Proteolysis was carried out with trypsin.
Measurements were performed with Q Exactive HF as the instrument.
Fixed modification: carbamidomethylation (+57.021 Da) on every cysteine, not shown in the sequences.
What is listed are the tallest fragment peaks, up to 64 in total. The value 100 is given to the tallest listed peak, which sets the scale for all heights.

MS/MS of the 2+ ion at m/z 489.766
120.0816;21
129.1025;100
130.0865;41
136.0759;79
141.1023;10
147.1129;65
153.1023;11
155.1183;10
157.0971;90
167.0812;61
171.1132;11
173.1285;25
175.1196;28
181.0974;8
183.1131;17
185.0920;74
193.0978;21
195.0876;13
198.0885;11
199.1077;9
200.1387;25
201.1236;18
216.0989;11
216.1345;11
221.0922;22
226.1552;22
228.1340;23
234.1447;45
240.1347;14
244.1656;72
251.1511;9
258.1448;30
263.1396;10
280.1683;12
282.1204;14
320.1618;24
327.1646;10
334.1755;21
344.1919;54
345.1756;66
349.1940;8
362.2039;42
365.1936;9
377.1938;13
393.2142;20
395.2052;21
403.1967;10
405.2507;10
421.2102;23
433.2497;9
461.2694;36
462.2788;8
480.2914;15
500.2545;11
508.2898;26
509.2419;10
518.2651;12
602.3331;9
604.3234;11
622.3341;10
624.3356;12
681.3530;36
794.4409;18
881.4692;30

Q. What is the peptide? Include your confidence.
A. PSLGYVQSK
Assignment confidence: confident

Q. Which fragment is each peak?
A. 129.1025 y1-H2O, 157.0971 a2, 136.0759 Y immonium, 185.0920 b2, 345.1756 y3-NH3, 147.1129 y1, 167.0812 b2-H2O, 344.1919 y3-H2O, 234.1447 y2, 362.2039 y3, 130.0865 y1-NH3, 461.2694 y4, 681.3530 y6, 258.1448 int SLG, 881.4692 y8, 173.1285 int SL-CO, 200.1387 int VQ-CO, 320.1618 int GYV, 228.1340 int VQ, 421.2102 int SLGY, 221.0922 int GY, 193.0978 int GY-CO, 334.1755 int LGY, 794.4409 y7, 201.1236 int SL, 183.1131 int SL-H2O, 240.1347 int SLG-H2O, 518.2651 b5, 280.1683 b3-H2O, 624.3356 y5, 216.1345 y2-H2O, 198.0885 int QS-H2O, 171.1132 int LG, 500.2545 b5-H2O, 216.0989 int QS, 263.1396 int YV

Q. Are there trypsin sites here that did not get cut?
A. It has none.

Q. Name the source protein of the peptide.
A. Outer membrane porin F (A0A1J0CL75, Proteus mirabilis), residues 298 to 306; number of other genes with the same peptide: 2.

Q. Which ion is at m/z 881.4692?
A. m/z 881.4692, ion y8, the last 8 residues (SLGYVQSK), charge 1+.

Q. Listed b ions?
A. b2 and b5.